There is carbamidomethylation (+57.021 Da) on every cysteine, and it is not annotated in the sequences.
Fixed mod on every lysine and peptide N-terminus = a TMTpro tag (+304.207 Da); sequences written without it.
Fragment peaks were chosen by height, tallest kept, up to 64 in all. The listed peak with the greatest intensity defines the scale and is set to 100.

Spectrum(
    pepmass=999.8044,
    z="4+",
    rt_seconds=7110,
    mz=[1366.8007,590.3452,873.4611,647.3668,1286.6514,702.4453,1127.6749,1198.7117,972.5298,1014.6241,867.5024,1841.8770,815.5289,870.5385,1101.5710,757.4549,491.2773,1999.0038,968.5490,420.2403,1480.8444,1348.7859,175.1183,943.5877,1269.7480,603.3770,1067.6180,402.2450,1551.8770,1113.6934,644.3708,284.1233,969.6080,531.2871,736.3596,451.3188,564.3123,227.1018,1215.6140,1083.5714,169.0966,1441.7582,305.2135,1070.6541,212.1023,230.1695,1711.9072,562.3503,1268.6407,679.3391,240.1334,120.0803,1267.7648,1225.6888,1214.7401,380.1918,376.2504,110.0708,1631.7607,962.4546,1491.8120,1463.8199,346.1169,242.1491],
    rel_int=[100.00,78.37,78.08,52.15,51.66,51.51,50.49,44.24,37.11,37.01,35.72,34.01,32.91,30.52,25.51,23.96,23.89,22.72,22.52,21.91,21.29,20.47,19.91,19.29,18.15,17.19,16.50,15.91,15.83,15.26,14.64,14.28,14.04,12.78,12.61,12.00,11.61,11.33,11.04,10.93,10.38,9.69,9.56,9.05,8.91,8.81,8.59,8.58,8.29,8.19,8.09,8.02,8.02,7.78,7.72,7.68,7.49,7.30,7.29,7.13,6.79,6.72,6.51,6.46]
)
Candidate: AQVVLQAVTAVQTANTPLSGTTVSESAVTPAQSPVLR
Confidence: 90%
PTMs: only the fixed ones; Monoisotopic mass: 3995.1864 Da; Intensity explained: 24%; Bond coverage: 14 of 36; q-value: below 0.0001; Protein: Polypyrimidine tract-binding protein 2 (Ptbp2, Q91Z31); Protein positions: 146-182; Species: Mus musculus
Ions assigned:
mz,ion
175.1183,y1
305.2135,whole tag
376.2504,b1
603.3770,b3
702.4453,b4
815.5289,b5
867.5024,y8
943.5877,b6
968.5490,y9
1014.6241,b7
1067.6180,y10
1113.6934,b8
1214.7401,b9
1225.6888,y12
1267.7648,b10-H2O
1441.7582,y14

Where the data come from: Taxon: Mus musculus. The enzyme used for digestion was trypsin. Measured on Orbitrap Fusion Lumos.